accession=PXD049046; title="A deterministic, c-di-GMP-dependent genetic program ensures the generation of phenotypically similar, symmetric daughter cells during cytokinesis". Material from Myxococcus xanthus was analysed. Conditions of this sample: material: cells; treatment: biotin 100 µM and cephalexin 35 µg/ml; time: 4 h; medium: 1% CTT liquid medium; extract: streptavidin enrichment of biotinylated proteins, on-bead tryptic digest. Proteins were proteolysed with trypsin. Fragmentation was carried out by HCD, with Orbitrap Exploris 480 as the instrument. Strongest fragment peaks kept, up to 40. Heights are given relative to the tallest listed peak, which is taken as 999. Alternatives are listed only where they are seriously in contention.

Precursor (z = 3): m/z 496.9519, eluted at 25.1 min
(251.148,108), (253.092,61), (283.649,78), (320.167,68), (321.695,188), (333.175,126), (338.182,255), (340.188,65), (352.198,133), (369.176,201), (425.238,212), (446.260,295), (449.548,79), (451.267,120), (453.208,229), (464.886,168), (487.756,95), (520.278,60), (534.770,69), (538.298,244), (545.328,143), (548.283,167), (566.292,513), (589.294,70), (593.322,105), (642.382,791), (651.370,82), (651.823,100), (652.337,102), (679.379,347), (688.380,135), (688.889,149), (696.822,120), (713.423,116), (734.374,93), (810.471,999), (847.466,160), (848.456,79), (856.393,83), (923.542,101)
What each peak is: 333.175 = y3, 446.260 = y4, 545.328 = y5, 642.382 = y6, 321.695 = y6²⁺, 713.423 = y7, 810.471 = y8, 923.542 = y9, 688.380 = y13²⁺, 566.292 = b5, 283.649 = b5²⁺, 679.379 = b6, 340.188 = b6²⁺, 847.466 = b8, 548.283 = b5-H2O, 538.298 = a5, 251.148 = HI internal, 338.182 = VTH internal, 352.198 = THI internal, 425.238 = PVLD internal, 451.267 = VTHI internal, 453.208 = DVTH internal
Matches:
1. LDVTHIPAPVLDAK - confident
Mods: none
Molecular formula: C68H113N17O20
Monoisotopic mass: 1487.8348 Da
Mass error: -0.6 ppm
Bonds covered: 8 of 13
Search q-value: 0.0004
Source protein: succinate dehydrogenase (sdhA, A0A7Y4IDG7)
Location: 324-337
Peptide ends: one end was not made by the enzyme